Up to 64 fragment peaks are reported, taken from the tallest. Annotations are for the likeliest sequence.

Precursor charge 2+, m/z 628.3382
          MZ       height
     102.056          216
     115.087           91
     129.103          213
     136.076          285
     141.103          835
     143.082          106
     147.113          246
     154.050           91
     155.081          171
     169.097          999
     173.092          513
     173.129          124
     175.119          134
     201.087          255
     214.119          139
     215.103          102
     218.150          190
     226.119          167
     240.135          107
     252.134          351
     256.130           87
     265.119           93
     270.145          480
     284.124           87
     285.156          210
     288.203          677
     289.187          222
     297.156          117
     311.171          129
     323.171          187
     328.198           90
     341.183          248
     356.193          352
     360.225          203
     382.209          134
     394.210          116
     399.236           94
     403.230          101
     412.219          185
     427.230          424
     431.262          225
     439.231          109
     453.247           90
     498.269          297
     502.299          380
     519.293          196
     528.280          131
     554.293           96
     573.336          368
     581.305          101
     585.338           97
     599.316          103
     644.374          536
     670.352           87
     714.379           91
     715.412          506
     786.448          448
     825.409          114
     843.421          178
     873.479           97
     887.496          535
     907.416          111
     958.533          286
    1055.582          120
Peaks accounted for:
y1	147.113
y2	218.150
y3	289.187
y4	360.225
y5	431.262
y6	502.299
y7	573.336
y8	644.374
y9	715.412
y10	786.448
y11	887.496
y12	958.533
y13	1055.582
b2	201.087
b10	825.409
y1-H2O	129.103
y13-H2O²⁺	519.293
a2	173.092
a3	270.145
int(AAA)	214.119
int(AAAA)	285.156
int(PATA)	341.183
int(PATAA)	412.219
immonium E	102.056
Rank 1: AEPATAAAAAAAAAK (confident)
Formula: C53H90N16O19
Precursor error: +4.0 ppm
Matched intensity: 47%
Precursor neutral mass: 1254.662 Da

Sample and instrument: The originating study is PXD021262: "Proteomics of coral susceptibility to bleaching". Sample details: organism: Montipora capitata; material: coral tissue and skeletal matrix. Digestion protease: trypsin. Instrument: Q Exactive, HCD.